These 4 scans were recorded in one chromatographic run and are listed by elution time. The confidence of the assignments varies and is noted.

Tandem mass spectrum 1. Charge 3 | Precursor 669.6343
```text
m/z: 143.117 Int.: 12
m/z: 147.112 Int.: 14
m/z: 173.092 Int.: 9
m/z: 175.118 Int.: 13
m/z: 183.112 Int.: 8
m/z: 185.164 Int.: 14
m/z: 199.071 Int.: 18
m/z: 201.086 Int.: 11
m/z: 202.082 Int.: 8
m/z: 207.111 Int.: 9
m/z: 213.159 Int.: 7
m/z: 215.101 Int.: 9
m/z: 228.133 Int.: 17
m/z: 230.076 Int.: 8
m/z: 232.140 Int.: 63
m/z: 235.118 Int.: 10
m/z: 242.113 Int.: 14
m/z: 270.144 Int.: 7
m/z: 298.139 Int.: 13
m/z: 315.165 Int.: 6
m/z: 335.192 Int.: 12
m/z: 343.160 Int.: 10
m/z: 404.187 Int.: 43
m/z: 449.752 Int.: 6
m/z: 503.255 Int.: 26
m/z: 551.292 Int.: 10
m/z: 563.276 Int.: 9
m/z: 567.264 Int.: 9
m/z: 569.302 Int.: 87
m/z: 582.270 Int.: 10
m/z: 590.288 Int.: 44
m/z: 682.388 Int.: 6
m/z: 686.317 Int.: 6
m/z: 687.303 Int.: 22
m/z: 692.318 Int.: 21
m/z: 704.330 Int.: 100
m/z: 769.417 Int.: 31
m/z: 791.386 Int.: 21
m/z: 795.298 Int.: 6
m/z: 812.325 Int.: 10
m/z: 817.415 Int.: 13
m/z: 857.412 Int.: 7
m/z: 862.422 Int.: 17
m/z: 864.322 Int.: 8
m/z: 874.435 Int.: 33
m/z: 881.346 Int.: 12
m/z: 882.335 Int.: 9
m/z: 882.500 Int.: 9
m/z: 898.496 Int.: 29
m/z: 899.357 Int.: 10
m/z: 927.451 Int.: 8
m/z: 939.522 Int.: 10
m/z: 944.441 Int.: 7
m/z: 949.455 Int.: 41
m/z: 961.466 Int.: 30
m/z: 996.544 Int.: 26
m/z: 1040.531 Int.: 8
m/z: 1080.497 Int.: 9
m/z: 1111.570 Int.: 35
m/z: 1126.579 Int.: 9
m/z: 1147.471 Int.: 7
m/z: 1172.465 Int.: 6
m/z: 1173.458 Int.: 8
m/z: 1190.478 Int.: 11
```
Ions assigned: y1 175.12, y2 232.14, y4 404.19, y5 503.26, y6 590.29, y7 704.33, y8 817.42, y9 874.44, y10 961.47, b2 202.08, b7 812.33, b8 899.36, b11 1190.48, y7-H2O 686.32, y7-NH3 687.30, y9-NH3 857.41, y10-NH3 944.44, b7-NH3 795.30, b8-H2O 881.35, b8-NH3 882.34, b11-H2O 1172.47, b11-NH3 1173.46, int IN 228.13, int GDG 230.08, int INS 315.17
Best match: NSHNR[Deamidated]SDSFSGINSVGDGR - very likely, 90%

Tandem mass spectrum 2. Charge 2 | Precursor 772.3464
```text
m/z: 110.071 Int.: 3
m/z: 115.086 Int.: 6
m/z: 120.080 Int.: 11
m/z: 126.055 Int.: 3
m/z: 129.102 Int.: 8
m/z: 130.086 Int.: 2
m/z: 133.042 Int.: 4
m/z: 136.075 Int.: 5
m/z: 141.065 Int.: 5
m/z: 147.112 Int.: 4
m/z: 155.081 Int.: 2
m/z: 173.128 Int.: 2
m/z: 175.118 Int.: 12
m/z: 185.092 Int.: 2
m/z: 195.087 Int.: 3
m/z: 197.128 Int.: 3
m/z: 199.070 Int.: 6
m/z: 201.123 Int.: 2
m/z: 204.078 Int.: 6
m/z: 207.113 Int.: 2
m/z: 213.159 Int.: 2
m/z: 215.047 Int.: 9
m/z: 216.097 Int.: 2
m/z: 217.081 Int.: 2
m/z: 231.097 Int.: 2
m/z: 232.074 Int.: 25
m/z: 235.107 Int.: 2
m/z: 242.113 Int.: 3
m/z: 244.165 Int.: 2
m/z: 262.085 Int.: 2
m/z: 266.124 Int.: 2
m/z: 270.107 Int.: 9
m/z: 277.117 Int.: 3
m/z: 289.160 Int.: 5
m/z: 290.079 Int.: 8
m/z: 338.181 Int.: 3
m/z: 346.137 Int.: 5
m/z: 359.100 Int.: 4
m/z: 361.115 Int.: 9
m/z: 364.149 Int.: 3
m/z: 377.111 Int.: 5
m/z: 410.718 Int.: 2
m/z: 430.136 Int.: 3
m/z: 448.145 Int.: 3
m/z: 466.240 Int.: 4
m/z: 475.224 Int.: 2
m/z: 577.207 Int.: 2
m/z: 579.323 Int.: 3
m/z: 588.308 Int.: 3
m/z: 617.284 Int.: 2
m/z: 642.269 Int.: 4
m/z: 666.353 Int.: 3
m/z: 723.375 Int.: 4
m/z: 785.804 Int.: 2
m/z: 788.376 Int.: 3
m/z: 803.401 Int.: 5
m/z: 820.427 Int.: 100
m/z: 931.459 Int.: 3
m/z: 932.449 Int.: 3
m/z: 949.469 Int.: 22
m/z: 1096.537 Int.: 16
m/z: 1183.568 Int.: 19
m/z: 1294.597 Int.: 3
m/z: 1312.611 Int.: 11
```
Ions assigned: y1 175.12, y2 338.18, y3 466.24, y4 579.32, y5 666.35, y6 723.38, y7 820.43, y7 2+ 410.72, y8 949.47, y9 1096.54, y10 1183.57, y11 1312.61, b2 232.07, b3 361.12, b4 448.15, y7-NH3 803.40, y8-H2O 931.46, y8-NH3 932.45, y11-H2O 1294.60, b4-H2O 430.14, b5-H2O 577.21, a2 204.08, int PG 155.08, int SI-CO 173.13, int ES-H2O 199.07, int SI 201.12, int SF-CO 207.11, int ES 217.08, int SF 235.11, int PGS 242.11, int C[Carbamidomethyl]E-CO 262.09, int FE 277.12, int C[Carbamidomethyl]E 290.08, int ESF-H2O 346.14, int C[Carbamidomethyl]ES-H2O 359.10, int ESF 364.15, int C[Carbamidomethyl]ES 377.11, immonium F 120.08, immonium C(cam) 133.04, immonium Y 136.08
Best match: AC[Carbamidomethyl]ESFEPGSIQYR - near certain, 99%

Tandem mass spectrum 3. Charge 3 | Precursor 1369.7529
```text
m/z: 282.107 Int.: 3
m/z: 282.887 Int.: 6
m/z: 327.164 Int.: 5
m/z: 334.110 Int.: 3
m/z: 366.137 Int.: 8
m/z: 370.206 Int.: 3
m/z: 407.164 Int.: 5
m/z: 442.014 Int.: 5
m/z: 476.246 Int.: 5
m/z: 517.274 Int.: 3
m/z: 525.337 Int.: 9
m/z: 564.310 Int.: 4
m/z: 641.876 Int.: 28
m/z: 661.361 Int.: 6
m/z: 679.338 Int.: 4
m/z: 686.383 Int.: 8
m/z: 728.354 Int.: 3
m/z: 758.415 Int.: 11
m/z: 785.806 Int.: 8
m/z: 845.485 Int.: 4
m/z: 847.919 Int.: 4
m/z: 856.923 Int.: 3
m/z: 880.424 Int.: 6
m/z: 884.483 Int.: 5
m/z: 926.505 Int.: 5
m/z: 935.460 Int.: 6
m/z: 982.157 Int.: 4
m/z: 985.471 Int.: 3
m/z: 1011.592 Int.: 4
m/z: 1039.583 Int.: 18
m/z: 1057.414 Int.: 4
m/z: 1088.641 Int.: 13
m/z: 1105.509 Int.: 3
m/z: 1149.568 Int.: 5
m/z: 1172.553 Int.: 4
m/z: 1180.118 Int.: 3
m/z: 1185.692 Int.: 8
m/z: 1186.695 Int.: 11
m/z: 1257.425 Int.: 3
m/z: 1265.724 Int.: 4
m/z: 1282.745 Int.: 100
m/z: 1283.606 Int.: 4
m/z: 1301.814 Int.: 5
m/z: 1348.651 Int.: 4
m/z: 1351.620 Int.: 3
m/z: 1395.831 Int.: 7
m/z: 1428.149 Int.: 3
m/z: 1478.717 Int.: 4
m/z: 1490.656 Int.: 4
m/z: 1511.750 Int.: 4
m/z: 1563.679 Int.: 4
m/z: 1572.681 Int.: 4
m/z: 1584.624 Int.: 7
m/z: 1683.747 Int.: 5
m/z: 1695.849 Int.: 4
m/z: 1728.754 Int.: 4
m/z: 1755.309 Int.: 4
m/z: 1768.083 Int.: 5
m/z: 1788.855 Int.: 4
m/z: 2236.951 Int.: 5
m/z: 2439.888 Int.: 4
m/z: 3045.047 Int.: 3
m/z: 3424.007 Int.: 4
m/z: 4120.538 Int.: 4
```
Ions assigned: y5 525.34, y10 1088.64, y11 1185.69, y12 1282.75, y12 2+ 641.88, y13 1395.83, b4 476.25, b6 686.38, b8 884.48, y12-NH3 1265.72, int QQL 370.21, int PPPPQ 517.27, int PPQLQ 564.31, int PPPQLQ 661.36, y11 isotope 1186.70
Best match: QVFTPLPTPSVNTENSVSRVVTTQQLPPPPQLQPAIPK isolated at M+1 - toss-up, 55%

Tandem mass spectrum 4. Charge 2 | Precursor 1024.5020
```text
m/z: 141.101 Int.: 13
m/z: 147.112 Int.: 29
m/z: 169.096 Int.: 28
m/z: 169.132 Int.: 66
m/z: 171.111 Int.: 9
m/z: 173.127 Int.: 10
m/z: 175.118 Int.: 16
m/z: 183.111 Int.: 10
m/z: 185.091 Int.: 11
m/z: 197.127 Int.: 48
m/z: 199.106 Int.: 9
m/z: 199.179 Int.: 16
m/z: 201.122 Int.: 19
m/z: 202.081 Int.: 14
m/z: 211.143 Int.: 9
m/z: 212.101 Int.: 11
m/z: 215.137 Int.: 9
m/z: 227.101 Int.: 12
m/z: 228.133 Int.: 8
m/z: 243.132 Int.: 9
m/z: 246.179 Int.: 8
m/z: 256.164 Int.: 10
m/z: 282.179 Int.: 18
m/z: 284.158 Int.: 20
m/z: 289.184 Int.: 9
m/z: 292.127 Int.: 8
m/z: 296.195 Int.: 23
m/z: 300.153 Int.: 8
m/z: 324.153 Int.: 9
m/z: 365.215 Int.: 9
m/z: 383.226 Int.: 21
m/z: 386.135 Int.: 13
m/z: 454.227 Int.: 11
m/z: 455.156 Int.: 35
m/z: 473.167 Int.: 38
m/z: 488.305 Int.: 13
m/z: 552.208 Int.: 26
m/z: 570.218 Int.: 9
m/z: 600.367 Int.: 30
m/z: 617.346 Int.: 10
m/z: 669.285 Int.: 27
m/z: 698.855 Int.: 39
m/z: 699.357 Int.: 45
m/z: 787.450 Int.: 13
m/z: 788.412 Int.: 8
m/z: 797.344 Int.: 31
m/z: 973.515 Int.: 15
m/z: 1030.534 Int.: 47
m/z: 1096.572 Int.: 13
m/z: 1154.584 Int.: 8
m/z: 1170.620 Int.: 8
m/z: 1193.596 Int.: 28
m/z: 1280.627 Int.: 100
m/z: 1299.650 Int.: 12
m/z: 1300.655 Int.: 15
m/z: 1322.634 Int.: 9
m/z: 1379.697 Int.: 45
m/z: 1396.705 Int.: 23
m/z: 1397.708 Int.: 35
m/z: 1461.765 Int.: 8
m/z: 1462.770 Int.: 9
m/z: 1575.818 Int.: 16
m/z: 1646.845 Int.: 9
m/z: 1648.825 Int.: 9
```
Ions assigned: y1 147.11, y2 246.18, y4 488.31, y5 617.35, y7 787.45, y9 973.52, y10 1030.53, y11 1193.60, y12 1280.63, y13 1379.70, y15 1575.82, y15 2+ 788.41, b3 386.14, b4 473.17, b5 570.22, b6 669.29, b4-H2O 455.16, b5-H2O 552.21, int SPV 284.16, int PVV 296.20, int EGL 300.15, int SPVV 383.23
Best match: C[Pyro-carbamidomethyl]EISPVVSYGGEGLEELVK - likely, 70%

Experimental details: Origin (species): Sparus aurata. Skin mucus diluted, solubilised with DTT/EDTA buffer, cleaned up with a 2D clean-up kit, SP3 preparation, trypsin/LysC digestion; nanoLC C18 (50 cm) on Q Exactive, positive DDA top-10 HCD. The sample: material: skin mucus; treatment: hypoxia. Protease for the digest: trypsin. What were the spectra measured on? Q Exactive.